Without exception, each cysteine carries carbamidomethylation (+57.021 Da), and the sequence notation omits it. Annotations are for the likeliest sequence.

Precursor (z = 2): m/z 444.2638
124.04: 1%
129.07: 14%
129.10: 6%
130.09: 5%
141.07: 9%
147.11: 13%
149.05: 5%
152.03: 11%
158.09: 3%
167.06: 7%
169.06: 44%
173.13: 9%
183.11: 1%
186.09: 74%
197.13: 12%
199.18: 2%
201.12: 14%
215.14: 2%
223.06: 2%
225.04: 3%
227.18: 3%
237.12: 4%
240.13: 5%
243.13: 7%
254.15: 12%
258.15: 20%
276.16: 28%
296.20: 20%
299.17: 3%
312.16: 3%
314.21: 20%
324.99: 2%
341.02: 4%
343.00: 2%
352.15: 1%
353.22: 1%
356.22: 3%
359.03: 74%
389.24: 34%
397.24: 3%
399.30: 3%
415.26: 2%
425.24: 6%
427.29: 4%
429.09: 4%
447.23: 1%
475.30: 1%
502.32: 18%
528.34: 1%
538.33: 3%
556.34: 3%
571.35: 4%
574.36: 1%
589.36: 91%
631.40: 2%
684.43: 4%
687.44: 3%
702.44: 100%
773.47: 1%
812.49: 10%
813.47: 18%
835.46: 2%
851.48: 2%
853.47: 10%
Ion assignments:
147.11,y1 +K
276.16,y2 +E
389.24,y3 +L
502.32,y4 +L
589.36,y5 +S
702.44,y6 +I
186.09,b2 +GQ
299.17,b3 +I
129.10,y1-H2O
130.09,y1-NH3
258.15,y2-H2O
571.35,y5-H2O
684.43,y6-H2O
812.49,y7-H2O
813.47,y7-NH3
169.06,b2-NH3
158.09,a2
173.13,int IS-CO
183.11,int IS-H2O
199.18,int LL-CO
201.12,int IS
215.14,int LE-CO
227.18,int LL
243.13,int LE
296.20,int ISL-H2O
314.21,int ISL
356.22,int LLE
427.29,int ISLL
Best match: GQISLLEK 99%
Modifications: none
Monoisotopic mass: 886.5124 Da
Explained intensity: 71%
Cleavages seen: 6 of 7
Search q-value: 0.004
Protein: Endoplasmic reticulum transmembrane protein (LOC113502117, A0A7E5WF20)
Residues: 168-175
Precursor neutral mass: 886.513 Da
Residues whose order the peaks leave open: G1-Q2

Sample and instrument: Species listed for the study: Spodoptera frugiperda and Trichoplusia ni. The sample: strain: High Five; material: cells; extract: tryptic peptides, high pH reversed-phase prefractionated; method: MaxQuant Andromeda peak list, HCD FTMS. Digestion: trypsin. These are deconvoluted peaks, so an ion of higher charge, the precursor included, can appear at its 1+ m/z.